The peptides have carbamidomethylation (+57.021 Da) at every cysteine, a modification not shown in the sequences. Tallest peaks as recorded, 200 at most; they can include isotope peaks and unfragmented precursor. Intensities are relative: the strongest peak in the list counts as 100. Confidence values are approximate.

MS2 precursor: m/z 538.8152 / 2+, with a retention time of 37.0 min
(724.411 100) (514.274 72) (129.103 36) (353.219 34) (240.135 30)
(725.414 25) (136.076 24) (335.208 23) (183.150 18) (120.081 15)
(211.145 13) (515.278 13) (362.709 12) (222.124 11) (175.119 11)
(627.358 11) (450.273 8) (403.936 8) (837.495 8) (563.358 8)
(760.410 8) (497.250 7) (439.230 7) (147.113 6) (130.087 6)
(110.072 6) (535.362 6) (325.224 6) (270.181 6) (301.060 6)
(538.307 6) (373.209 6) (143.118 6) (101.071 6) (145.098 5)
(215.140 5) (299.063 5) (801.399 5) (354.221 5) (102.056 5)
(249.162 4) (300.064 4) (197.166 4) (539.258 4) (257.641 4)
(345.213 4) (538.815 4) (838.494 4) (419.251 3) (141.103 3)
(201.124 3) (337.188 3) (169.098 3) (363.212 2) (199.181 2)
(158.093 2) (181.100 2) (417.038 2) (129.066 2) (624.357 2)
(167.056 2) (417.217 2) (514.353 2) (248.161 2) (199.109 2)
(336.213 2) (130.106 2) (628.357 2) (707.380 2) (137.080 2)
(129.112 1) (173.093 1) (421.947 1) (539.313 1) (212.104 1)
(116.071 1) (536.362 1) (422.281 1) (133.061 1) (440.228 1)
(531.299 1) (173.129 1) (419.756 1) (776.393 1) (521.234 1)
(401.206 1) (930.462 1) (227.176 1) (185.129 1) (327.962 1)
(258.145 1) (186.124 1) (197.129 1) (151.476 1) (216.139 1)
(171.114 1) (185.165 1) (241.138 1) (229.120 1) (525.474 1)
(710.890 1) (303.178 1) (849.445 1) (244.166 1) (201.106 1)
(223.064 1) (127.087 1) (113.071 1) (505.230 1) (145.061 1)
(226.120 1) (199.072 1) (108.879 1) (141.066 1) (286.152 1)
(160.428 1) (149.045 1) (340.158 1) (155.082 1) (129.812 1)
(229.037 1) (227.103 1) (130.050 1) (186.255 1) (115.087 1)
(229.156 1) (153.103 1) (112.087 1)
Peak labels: 101.071 is imm Q, 112.087 is imm R-NH3, 129.112 is imm R, 158.093 is y1-NH3, 175.119 is y1, 183.150 is int LP-CO, 211.145 is int LP, 212.104 is int PN, 222.124 is b2-H2O, 240.135 is b2, 241.138 is b2 isotope, 257.641 is y4++, 258.145 is y4++ isotope, 286.152 is y2-NH3, 303.178 is y2, 325.224 is a3, 335.208 is b3-H2O, 336.213 is b3-H2O isotope, 353.219 is b3, 354.221 is b3 isotope, 362.709 is y6++, 363.212 is y6++ isotope, 417.217 is y3, 419.251 is y7++, 419.756 is y7++ isotope, 450.273 is b4, 497.250 is y4-NH3, 514.274 is y4, 515.278 is y4 isotope, 535.362 is a5, 536.362 is a5 isotope, 538.815 is p++, 539.313 is p++ isotope, 563.358 is b5, 627.358 is y5, 628.357 is y5 isotope, 707.380 is y6-NH3, 724.411 is y6, 725.414 is y6 isotope, 837.495 is y7, 838.494 is y7 isotope
Interpretation: (pyro)-QKLPLPNQR
Assignment confidence: very high
Modified residues: cyclisation to pyroglutamate on the N-terminus; Formula: C48H81N15O13; Error: +1.9 ppm; Explained intensity: 63%; Bond coverage: 7 of 8; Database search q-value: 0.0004; Source protein: BCL-6 corepressor-like protein 1 (BCORL1, Q5H9F3); Residues: 631-639; Protein's organism: Homo sapiens

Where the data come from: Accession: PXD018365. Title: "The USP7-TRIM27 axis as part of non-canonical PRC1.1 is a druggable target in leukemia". The specimen is from Homo sapiens. The peptides result from digestion with trypsin. These are HCD spectra acquired on Q Exactive.